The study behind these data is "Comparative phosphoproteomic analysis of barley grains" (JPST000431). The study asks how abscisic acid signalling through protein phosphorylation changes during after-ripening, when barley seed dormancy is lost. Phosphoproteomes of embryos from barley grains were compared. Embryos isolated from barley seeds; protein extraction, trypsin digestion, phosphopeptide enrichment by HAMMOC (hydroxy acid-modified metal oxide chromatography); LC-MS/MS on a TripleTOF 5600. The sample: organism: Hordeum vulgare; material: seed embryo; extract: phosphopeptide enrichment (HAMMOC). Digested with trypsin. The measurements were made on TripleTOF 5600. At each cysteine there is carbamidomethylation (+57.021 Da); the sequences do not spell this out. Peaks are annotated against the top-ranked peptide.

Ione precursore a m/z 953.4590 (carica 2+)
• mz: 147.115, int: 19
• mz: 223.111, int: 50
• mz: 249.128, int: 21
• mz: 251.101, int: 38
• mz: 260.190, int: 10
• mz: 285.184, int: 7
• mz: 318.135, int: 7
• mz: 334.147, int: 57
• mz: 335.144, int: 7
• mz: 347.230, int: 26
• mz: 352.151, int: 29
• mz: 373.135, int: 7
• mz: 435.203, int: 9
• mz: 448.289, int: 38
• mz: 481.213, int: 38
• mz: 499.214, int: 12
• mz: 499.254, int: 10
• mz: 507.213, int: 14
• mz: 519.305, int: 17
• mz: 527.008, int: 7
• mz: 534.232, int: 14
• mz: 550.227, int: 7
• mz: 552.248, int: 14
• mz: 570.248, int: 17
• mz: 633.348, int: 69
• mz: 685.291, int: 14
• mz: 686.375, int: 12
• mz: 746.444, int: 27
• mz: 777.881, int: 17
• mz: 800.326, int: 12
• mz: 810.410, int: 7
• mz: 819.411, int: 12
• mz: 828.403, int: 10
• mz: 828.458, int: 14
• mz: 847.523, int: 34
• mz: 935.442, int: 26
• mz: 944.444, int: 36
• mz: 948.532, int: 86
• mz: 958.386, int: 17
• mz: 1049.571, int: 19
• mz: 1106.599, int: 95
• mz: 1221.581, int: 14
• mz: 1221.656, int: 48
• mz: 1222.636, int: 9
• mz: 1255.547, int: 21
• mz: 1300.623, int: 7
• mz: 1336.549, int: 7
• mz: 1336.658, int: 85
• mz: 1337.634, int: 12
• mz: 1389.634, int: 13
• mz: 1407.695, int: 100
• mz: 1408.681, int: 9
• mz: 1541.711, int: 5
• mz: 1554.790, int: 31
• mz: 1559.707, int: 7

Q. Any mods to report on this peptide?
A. No, there is none to report.

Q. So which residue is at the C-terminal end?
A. The residue is lysine (K).

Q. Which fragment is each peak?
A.
147.115,y(1)+
347.230,y(3)+
519.305,y(5)+
633.348,y(6)+
746.444,y(7)+
948.532,y(9)+
1049.571,y(10)+
1106.599,y(11)+
1221.656,y(12)+
1336.658,y(13)+
1407.695,y(14)+
1554.790,y(15)+
777.881,y(15)++
828.403,y(16)++
251.101,b(2)+
352.151,b(3)+
499.214,b(4)+
570.248,b(5)+
685.291,b(6)+
958.386,b(9)+
1559.707,b(15)+
819.411,y(16)-H2O++
481.213,b(4)-H2O+
552.248,b(5)-H2O+
1255.547,b(12)-H2O+
223.111,a(2)+
944.444,precursor-H2O++

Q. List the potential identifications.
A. SYTFADDGTTTINATSIK
Match confidence: almost certain, 99%
Also possible: -

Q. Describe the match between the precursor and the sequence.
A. The calculated value is m/z 953.4575, and the resulting error is +1.6 ppm.

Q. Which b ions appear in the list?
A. b2, b3, b4, b5, b6, b9 and b15.

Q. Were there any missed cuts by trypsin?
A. It has none.